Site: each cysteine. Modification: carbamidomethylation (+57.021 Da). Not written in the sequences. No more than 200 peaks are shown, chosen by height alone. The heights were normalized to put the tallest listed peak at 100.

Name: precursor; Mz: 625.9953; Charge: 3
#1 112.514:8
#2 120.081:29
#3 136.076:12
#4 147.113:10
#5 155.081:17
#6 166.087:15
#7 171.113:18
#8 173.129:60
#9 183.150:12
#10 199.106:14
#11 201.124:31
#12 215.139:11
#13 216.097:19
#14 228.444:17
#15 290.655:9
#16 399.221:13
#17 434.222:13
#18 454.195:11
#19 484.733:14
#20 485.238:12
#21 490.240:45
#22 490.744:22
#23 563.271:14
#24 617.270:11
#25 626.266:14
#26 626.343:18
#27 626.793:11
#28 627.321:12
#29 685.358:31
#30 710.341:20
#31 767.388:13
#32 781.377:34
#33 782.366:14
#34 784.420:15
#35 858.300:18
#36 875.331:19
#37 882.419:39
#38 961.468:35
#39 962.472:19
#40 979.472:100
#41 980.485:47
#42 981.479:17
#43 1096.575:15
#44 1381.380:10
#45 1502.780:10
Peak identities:
| m/z | ion |
|---|---|
| 147.113 | y1 |
| 434.222 | y4 |
| 563.271 | y5 |
| 710.341 | y6 |
| 781.377 | y7 |
| 882.419 | y8 |
| 979.472 | y9 |
| 490.240 | y9(2+) |
| 201.124 | b2 |
| 685.358 | b7 |
| 784.420 | b8 |
| 961.468 | y9-18 |
| 767.388 | b8-17 |
| 173.129 | a2 |
| 171.113 | internal-LG |
| 199.106 | internal-PT |
| 399.221 | internal-GEVL |
| 120.081 | Imm-F |
| 490.744 | y9(2+) M+1 |
| 962.472 | y9-18 M+1 |
Rank 1: TVLGQGEVLPTAFEASEK, 0.99
Modified residues: none
Chemical formula: C83H134N20O29
Matched intensity: 61%
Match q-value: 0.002
Source protein: Tubulointerstitial nephritis antigen-like (Tinagl1, Q9EQT5)
Location: 194-211
Specificity: one end was not made by the enzyme
Residues whose order the peaks leave open: T1-V2, L3-E7, A15-E17

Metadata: This one is from Rattus norvegicus. The study profiles the proteins in two decellularized rat-derived scaffolds to judge their capacity to induce vascular regeneration as vascular grafts. It compares a decellularized polycaprolactone fiber skeleton reinforced biotube with decellularized thoracic artery using label-free proteomics. Recorded for this sample: material: decellularized polycaprolactone fiber reinforced biotube. Digest: trypsin. How were the spectra acquired? On Orbitrap Fusion, using HCD.